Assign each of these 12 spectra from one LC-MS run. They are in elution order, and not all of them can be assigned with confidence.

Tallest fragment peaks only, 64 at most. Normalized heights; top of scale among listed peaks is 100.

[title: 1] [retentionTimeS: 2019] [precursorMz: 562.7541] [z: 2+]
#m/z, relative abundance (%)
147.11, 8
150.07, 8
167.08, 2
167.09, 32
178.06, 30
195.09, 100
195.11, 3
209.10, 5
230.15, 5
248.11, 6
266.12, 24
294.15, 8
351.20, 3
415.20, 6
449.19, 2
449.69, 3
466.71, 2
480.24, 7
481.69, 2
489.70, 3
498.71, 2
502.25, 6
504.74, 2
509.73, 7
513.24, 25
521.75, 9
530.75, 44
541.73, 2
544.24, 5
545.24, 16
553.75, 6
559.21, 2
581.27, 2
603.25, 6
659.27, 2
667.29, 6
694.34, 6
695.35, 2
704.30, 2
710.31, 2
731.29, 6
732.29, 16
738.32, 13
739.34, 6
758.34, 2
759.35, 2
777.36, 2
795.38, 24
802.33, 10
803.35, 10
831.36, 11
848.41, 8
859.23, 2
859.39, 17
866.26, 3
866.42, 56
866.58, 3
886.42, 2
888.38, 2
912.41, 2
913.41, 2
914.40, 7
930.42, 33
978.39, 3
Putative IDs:
- GHATVDEVM(ox)K with a sodium ion in place of a proton (+21.982 Da); the site is not settled (90%)
Peak assignments:
b2	195.09
y8-CH4SO	866.42
prec-CH4SO^2	530.75
y8	930.42
a2	167.09
y7-CH4SO	795.38
b3	266.12
y7	859.39
b7	732.29
b8	831.36
y1	147.11
y2	294.15
b9-CH4SO	914.40
y4-CH4SO	480.24
prec-H2O^2	553.75
y6-CH4SO	694.34
b3-H2O	248.11
internal HA	209.10
y4	544.24
y2-CH4SO	230.15
b9	978.39
b9^2	489.70
b6	581.27
y8-H2O M+1	913.41
y8-H2O	912.41
y5	659.27
a7	704.30
y6	758.34

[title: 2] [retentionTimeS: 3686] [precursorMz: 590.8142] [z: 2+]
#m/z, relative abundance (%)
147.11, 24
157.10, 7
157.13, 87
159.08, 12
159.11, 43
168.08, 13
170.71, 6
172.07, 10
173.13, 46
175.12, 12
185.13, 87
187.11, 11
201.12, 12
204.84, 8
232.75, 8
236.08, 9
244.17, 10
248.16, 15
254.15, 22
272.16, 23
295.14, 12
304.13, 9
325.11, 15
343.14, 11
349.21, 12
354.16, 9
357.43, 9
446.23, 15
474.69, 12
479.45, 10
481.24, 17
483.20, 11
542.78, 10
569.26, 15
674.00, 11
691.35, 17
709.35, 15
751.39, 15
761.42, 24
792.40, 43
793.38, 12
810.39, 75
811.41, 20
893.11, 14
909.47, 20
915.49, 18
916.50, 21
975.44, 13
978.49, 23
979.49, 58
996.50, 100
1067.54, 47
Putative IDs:
- IASVTTW(ox)GTTK (70%)
Peak assignments:
y9	996.50
a2	157.13
b2	185.13
y7	810.39
y9-NH3	979.49
y10	1067.54
internal VT-CO	173.13
y7-H2O	792.40
internal SV-CO	159.11
y1	147.11
y9-H2O	978.49
b3	272.16
b3-H2O	254.15
y8	909.47
y6-H2O	691.35
y2	248.16
y8-H2O^2	446.23
y6	709.35
internal VT	201.12
y7-NH3	793.38
internal AS	159.08
y3	349.21
internal SV	187.11
a3	244.17
internal TW(ox)	304.13

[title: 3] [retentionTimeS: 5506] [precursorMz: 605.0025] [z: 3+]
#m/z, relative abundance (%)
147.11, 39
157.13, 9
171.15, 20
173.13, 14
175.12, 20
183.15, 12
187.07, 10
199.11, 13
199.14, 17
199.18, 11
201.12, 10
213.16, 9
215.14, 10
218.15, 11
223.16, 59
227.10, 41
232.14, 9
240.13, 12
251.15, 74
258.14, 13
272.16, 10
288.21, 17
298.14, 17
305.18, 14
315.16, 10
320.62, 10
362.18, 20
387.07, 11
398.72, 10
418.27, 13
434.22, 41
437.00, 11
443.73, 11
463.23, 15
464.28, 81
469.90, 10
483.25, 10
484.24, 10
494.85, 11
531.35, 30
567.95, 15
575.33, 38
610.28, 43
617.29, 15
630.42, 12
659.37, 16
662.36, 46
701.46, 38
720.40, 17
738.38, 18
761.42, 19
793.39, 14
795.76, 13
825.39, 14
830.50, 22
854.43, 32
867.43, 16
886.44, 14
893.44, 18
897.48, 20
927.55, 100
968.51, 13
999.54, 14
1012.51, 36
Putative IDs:
- HLETEKFPEAVLLSAK via the M+1 peak (99%)
Peak assignments:
y9	927.55
y9^2	464.28
b2	251.15
a2	223.16
b5	610.28
b7-H2O^2	434.22
internal PE	227.10
y1	147.11
y7	701.46
y5	531.35
y8	830.50
b3-H2O	362.18
b6	738.38
internal PEA	298.14
b7-H2O	867.43
b4-H2O	463.23
y3	305.18
y4	418.27
internal PE-CO	199.11
internal EK	258.14
y6	630.42
internal EK-H2O	240.13
y2	218.15
y2-NH3	201.12
internal VL	213.16

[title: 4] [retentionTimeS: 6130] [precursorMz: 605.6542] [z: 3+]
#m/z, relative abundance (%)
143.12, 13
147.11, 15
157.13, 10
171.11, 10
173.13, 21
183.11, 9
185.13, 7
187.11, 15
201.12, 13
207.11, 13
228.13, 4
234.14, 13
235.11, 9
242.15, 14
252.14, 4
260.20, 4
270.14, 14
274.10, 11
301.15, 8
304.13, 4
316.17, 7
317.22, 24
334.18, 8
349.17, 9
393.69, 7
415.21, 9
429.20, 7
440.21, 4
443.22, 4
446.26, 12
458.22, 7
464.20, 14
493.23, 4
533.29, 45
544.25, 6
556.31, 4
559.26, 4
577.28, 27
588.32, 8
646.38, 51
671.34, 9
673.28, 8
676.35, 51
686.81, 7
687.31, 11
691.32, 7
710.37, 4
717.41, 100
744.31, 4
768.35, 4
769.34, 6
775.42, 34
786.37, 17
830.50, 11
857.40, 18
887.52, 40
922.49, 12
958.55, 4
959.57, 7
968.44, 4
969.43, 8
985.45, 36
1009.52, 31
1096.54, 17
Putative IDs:
- INK(cm)AADDAAGLAISEGLK (70%)
Peak assignments:
y7	717.41
y6	646.38
b14-H2O^2	676.35
y5	533.29
y9	887.52
b10	985.45
y3	317.22
internal IS-CO	173.13
b8	857.40
b7	786.37
y1	147.11
internal AGL	242.15
b5-NH3^2	270.14
internal IS	201.12
internal GL-CO	143.12
y4	446.26
internal SEG	274.10
y8	830.50
internal GL	171.11
internal LA-CO	157.13
internal IS-H2O	183.11
b6	671.34
internal NK(cm)	301.15
b7^2	393.69
internal LA	185.13
b8^2	429.20
b7-NH3	769.34
b7-H2O	768.35
b2	228.13
b10^2	493.23
b5	556.31
y2	260.20
y10	958.55

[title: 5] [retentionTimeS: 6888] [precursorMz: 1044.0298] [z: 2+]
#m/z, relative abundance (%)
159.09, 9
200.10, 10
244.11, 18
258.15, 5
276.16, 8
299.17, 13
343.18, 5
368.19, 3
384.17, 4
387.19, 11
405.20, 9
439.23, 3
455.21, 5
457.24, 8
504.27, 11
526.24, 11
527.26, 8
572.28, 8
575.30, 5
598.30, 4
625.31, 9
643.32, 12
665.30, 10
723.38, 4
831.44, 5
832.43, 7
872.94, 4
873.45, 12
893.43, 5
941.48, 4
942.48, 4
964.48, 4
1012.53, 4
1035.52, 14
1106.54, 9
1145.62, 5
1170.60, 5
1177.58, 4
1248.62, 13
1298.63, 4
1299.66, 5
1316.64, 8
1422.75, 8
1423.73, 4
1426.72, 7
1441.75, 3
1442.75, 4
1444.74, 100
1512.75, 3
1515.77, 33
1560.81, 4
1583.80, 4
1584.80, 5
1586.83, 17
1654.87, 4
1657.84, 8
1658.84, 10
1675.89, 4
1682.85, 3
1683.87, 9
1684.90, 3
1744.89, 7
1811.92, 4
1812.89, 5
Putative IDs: unknown

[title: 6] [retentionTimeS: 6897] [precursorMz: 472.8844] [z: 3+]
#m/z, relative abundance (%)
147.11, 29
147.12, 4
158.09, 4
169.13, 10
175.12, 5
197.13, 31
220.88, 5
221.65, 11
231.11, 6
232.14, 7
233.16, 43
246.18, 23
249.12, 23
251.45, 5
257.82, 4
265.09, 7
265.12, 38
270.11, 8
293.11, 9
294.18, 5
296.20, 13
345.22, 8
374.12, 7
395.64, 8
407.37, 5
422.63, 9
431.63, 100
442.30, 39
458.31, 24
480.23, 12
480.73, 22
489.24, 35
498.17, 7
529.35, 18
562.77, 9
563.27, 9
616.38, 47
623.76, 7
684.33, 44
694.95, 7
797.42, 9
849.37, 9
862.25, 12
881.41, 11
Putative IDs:
- YEFPGDDIPVVK + a calcium ion in place of two protons (+37.947 Da) (site open) (90%)
Peak assignments:
y4	442.30
a2	265.12
y9^2	489.24
y1	147.11
y2	246.18
internal PVV	296.20
b7	862.25
y9-H2O^2	480.23
y4^2	221.65
y10^2 M+1	563.27
y10^2	562.77
b2	293.11

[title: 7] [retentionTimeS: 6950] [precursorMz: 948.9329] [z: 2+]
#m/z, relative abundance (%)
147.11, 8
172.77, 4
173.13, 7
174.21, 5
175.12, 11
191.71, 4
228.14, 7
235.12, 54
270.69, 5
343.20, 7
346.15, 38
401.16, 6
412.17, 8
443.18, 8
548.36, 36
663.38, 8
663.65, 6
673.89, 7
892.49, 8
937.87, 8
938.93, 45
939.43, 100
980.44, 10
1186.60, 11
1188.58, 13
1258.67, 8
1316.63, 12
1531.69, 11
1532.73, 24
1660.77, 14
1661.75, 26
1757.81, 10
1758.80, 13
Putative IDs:
- HPETDEYMASADLFLR via the M+2 peak (90%)
Peak assignments:
prec-NH3^2	939.43
b2	235.12
prec-H2O^2	938.93
b3-H2O	346.15
y4	548.36
y14	1660.77
y10	1186.60
y1	175.12
y13	1531.69
y15	1757.81
y8	892.49
internal PETD	443.18
y5	663.38

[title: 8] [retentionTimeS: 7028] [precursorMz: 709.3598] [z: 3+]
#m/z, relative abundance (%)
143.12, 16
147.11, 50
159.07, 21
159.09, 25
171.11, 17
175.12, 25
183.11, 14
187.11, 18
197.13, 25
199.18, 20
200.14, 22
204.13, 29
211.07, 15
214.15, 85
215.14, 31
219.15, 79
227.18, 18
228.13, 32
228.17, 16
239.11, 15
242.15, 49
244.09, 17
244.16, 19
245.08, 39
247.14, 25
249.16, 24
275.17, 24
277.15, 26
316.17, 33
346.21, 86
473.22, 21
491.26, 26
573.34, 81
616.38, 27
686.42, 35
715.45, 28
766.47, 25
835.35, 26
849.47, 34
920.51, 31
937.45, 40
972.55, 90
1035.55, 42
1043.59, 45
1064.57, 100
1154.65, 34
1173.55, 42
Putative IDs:
- VFSVSAGANQEDAYINIAAGK via the M+1 peak (98%)
Peak assignments:
y4	346.21
y6	573.34
a2	219.15
y1	147.11
y10	1035.55
y7	686.42
y8	849.47
b3-H2O	316.17
y9	920.51
y2	204.13
b2	247.14
y3	275.17
y2-NH3	187.11

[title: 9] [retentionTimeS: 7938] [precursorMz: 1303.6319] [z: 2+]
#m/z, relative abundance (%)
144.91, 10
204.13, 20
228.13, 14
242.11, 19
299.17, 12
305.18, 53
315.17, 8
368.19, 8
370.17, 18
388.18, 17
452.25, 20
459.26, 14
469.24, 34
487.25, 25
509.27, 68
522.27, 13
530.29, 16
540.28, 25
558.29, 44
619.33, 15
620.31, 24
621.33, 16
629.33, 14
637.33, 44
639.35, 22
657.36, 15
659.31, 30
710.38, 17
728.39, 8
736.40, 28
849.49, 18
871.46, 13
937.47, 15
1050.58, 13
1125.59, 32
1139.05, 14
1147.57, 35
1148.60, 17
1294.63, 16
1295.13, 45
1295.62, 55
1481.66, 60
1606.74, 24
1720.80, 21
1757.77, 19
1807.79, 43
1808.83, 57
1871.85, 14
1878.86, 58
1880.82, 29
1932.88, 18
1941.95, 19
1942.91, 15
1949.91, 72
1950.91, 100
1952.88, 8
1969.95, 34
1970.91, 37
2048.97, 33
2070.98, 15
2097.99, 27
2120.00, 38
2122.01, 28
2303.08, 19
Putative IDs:
- ATSAGVAVAASNGTWDFELVQGFTGK and a sodium ion in place of a proton (+21.982 Da), position not fixed by the fragments (90%)
Peak assignments:
y18 M+1	1950.91
y18	1949.91
y5	509.27
b16	1481.66
y17	1878.86
y3	305.18
prec-NH3^2	1295.13
y6	637.33
b7	558.29
y20	2120.00
b20	1969.95
b6-H2O	469.24
y19	2048.97
y10	1125.59
y7	736.40
b21	2097.99
b6	487.25
b7-H2O	540.28
y14	1606.74
y6-NH3	620.31
b8-H2O	639.35
y15	1720.80
y4	452.25
y2	204.13
b3-H2O	242.11
b18	1757.77
y18-NH3	1932.88
y8	849.49
b5-H2O	370.17
b9-H2O	710.38
b5	388.18
prec-H2O^2	1294.63
a7	530.29
b8	657.36
y6-H2O	619.33
internal VQ	228.13
a6	459.26
internal AGVA	299.17
internal SAGV	315.17
b20-NH3	1952.88
b9	728.39

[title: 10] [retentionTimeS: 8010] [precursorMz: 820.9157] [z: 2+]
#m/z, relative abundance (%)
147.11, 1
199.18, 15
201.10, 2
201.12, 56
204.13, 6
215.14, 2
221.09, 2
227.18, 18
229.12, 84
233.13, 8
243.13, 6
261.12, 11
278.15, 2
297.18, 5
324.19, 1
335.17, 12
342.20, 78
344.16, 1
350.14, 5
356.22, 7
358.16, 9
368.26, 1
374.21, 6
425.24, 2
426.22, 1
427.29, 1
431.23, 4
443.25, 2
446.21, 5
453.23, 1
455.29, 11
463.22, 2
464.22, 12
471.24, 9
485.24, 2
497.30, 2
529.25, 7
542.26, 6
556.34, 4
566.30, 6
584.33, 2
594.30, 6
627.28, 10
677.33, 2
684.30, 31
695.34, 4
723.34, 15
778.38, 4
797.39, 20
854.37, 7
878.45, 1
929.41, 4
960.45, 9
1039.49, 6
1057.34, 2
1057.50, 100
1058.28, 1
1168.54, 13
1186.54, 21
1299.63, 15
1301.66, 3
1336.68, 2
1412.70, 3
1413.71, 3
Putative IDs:
- DILLEPYLGYEMGK (99%)
Peak assignments:
y9	1057.50
b2	229.12
b3	342.20
a2	201.12
y6	684.30
y10	1186.54
y7	797.39
internal IL	227.18
internal IL-CO	199.18
y11	1299.63
internal PYLGYE	723.34
y10-H2O	1168.54
y3	335.17
y4	464.22
internal PY	261.12
b4	455.29
y5	627.28
y8	960.45
internal PY-CO	233.13
y9^2	529.25
internal LLE	356.22
y2	204.13
y9-H2O	1039.49
internal LE	243.13
internal PYL	374.21
y4-H2O	446.21
internal GYE	350.14
a5	556.34
internal PYLG	431.23
internal LGYE	463.22
b5	584.33
internal GY	221.09
internal LE-CO	215.14
b3-H2O	324.19
y1	147.11
a4	427.29

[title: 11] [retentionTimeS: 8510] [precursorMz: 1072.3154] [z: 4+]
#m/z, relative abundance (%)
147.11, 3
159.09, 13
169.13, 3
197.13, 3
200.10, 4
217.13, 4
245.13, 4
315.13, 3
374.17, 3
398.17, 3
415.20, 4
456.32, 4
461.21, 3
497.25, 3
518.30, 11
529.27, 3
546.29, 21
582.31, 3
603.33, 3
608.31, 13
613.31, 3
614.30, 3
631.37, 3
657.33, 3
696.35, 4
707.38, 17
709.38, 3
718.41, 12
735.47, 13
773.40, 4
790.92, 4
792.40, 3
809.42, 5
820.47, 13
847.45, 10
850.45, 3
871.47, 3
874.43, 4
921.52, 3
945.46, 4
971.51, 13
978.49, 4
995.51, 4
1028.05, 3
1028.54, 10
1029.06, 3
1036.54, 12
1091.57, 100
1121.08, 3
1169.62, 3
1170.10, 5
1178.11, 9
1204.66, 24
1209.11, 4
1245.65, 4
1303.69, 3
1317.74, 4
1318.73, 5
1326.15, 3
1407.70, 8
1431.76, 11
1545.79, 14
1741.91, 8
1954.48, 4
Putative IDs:
- SVHGNLVLTDGPLQNPVWAQNIWLDAEIIPFESITQAAK via the M+1 peak (85%)
Peak assignments:
y10	1091.57
y11	1204.66
y10^2	546.29
b7	707.38
b15	1545.79
b6	608.31
b8	820.47
Imm-W	159.09
b10	1036.54
y7	718.41
b14	1431.76
y5	518.30
y8	847.45
b17	1741.91
internal PF	245.13
y12	1317.74
internal WLD	415.20
b15^2	773.40
internal AQ	200.10
internal PVWAQN	696.35
internal PF-CO	217.13
b21^2	1121.08
internal NPVW	497.25
b13	1303.69
b9	921.52
internal PV	197.13
internal PVWAQ	582.31
y6	631.37
internal PFES	461.21
y1	147.11
internal PFE	374.17
b17^2	871.47
internal PV-CO	169.13

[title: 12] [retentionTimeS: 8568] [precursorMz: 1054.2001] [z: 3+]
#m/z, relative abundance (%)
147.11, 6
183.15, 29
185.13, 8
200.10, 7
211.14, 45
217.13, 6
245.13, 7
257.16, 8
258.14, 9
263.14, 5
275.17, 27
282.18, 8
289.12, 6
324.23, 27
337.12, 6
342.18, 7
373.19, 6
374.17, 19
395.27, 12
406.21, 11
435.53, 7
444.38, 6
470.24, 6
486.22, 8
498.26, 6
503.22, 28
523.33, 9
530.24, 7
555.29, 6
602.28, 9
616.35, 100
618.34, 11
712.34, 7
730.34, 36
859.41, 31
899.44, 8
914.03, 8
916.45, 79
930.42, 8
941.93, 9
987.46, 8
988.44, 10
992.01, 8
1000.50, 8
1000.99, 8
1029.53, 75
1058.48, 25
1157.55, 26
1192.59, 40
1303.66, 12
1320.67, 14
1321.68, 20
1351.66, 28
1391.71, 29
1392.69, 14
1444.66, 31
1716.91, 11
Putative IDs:
- GAPFEEVQEAVSEAPLLAQYIGNEPLMQK via the M+2 peak (99%)
Peak assignments:
y5	616.35
y8	916.45
y9	1029.53
internal PL	211.14
y10	1192.59
b7	730.34
b14	1444.66
y12	1391.71
internal PL-CO	183.15
internal PFEE	503.22
internal PLL	324.23
y2	275.17
b11	1157.55
b10	1058.48
y11 M+1	1321.68
internal PFE	374.17
y11	1320.67
y11-NH3	1303.66
internal APLL	395.27
y3	406.21
y2-NH3	258.14
internal PLLAQ	523.33
y2-H2O	257.16
internal LA	185.13
y8-NH3	899.44
internal APL	282.18
internal EEVQ	486.22
b9	987.46
b7-H2O	712.34
internal AQ	200.10
internal PLM	342.18
internal PF	245.13
internal PF-CO	217.13
b4	373.19
internal PLMQ	470.24
y1	147.11

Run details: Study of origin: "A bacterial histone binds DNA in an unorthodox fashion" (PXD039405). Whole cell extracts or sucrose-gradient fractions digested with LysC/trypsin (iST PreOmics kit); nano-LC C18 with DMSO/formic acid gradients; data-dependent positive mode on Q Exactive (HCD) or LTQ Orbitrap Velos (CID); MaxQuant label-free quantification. Experimental condition: organism: Bdellovibrio bacteriovorus; material: cells; extract: whole cell extract; method: Q Exactive, HCD, 120 min gradient. The peptides result from digestion with trypsin. The method of fragmentation was HCD.